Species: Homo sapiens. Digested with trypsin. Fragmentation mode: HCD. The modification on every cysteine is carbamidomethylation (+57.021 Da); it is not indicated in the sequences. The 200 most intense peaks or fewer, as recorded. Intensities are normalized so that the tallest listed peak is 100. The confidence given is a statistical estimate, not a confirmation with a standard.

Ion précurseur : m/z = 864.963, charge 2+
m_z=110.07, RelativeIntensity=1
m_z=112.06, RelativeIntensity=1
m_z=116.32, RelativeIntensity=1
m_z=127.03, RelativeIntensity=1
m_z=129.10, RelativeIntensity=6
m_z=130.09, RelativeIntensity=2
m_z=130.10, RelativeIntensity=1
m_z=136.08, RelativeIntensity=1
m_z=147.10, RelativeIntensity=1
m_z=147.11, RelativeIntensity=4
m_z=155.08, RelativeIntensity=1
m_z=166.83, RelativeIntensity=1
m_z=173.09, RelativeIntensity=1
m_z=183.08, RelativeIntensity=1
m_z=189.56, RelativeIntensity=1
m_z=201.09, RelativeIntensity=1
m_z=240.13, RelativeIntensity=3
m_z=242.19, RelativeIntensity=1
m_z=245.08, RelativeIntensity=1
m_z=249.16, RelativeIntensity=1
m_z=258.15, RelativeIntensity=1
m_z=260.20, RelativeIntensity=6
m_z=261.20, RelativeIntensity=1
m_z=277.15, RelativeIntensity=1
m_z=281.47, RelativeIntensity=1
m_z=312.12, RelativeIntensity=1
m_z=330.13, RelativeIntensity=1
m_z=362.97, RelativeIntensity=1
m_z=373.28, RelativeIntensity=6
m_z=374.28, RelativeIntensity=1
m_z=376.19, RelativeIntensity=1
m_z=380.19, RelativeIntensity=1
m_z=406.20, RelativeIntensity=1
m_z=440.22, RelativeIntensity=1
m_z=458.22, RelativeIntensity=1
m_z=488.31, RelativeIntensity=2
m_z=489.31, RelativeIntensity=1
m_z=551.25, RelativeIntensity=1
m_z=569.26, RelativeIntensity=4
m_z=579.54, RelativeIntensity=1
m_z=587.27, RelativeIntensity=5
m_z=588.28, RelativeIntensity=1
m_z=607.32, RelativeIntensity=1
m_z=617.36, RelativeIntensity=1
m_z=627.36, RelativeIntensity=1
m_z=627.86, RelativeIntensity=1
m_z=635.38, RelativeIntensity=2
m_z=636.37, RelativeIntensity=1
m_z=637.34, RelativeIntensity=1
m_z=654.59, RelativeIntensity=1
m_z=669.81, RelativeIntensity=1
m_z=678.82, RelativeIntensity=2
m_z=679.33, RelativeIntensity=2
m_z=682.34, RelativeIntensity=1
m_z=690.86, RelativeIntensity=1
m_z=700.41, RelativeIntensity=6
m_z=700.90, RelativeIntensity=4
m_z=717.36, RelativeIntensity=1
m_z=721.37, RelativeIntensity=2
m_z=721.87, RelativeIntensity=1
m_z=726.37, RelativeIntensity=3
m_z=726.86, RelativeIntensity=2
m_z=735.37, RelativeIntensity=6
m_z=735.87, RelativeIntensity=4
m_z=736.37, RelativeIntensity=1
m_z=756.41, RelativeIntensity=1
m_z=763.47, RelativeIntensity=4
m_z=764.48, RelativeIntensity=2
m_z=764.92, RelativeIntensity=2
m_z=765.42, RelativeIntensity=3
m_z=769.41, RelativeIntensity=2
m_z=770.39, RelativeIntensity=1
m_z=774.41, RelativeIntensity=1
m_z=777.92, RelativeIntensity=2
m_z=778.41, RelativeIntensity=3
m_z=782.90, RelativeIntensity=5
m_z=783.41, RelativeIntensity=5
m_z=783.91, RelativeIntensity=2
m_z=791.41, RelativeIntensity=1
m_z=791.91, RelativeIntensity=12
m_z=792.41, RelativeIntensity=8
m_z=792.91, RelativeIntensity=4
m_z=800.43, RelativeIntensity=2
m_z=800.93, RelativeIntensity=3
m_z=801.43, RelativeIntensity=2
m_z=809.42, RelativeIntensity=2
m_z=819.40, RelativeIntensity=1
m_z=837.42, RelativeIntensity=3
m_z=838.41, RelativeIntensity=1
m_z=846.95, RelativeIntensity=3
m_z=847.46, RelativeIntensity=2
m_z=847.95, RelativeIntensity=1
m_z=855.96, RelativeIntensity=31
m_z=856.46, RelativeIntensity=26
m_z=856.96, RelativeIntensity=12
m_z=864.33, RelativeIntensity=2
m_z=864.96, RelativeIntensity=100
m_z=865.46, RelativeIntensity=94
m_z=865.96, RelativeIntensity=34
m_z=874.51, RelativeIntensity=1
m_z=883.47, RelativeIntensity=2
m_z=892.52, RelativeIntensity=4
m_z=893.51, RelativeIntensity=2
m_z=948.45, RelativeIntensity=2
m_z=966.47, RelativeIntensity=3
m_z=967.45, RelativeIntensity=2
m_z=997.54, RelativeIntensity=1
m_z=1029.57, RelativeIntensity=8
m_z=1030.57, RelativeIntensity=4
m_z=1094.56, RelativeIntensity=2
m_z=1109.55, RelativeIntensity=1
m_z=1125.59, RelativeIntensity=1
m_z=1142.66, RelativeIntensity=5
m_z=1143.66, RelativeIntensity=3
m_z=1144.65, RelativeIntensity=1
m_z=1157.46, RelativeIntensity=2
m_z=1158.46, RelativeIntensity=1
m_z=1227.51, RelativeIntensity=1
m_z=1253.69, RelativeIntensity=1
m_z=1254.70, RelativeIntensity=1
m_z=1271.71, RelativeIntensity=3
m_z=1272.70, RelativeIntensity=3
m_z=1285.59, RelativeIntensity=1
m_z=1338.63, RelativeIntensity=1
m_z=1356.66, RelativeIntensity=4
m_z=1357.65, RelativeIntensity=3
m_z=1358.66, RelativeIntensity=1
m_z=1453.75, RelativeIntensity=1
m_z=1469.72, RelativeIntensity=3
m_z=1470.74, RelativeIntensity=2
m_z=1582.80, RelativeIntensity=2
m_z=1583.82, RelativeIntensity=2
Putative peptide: EAEKELHEKFDLLK
Probability: 99%
PTMs: none
Calculated mass: 1727.9094 Da
Bond coverage: 13 of 13
Protein: Septin-11 (SEPTIN11, Q9NVA2)
Neutral mass: 1727.911 Da
Fragment annotation: {"147.11": "y1", "260.20": "y2", "373.28": "y3", "488.31": "y4", "635.38": "y5", "763.47": "y6", "892.52": "y7", "1029.57": "y8", "1142.66": "y9", "1271.71": "y10", "636.37": "y10^2+", "700.41": "y11^2+", "764.92": "y12^2+", "800.43": "y13^2+", "201.09": "b2", "330.13": "b3", "458.22": "b4", "587.27": "b5", "837.42": "b7", "966.47": "b8", "1094.56": "b9", "1356.66": "b11", "678.82": "b11^2+", "1469.72": "b12", "735.37": "b12^2+", "1582.80": "b13", "791.91": "b13^2+", "129.10": "y1-H2O", "130.09": "y1-NH3", "242.19": "y2-H2O", "617.36": "y5-H2O", "874.51": "y7-H2O", "1253.69": "y10-H2O", "627.36": "y10-H2O^2+", "756.41": "y12-NH3^2+", "183.08": "b2-H2O", "312.12": "b3-H2O", "440.22": "b4-H2O", "569.26": "b5-H2O", "682.34": "b6-H2O", "819.40": "b7-H2O", "948.45": "b8-H2O", "1338.63": "b11-H2O", "669.81": "b11-H2O^2+", "726.37": "b12-H2O^2+", "782.90": "b13-H2O^2+", "173.09": "a2", "809.42": "a7", "855.96": "prec-H2O^2+", "864.96": "prec^2+", "240.13": "internal EK-H2O", "258.15": "internal EK", "376.19": "internal FDL", "380.19": "internal ELH", "110.07": "H immonium", "261.20": "y2 M+1", "374.28": "y3 M+1", "489.31": "y4 M+1", "679.33": "b11^2+ M+1", "726.86": "b12-H2O^2+ M+1", "735.87": "b12^2+ M+1", "736.37": "b12^2+ M+2", "764.48": "y6 M+1", "765.42": "y12^2+ M+1", "783.41": "b13-H2O^2+ M+1", "783.91": "b13-H2O^2+ M+2", "792.41": "b13^2+ M+1", "792.91": "b13^2+ M+2", "800.93": "y13^2+ M+1", "801.43": "y13^2+ M+2", "856.46": "prec-H2O^2+ M+1", "856.96": "prec-H2O^2+ M+2", "865.46": "prec^2+ M+1", "865.96": "prec^2+ M+2", "1030.57": "y8 M+1", "1143.66": "y9 M+1"}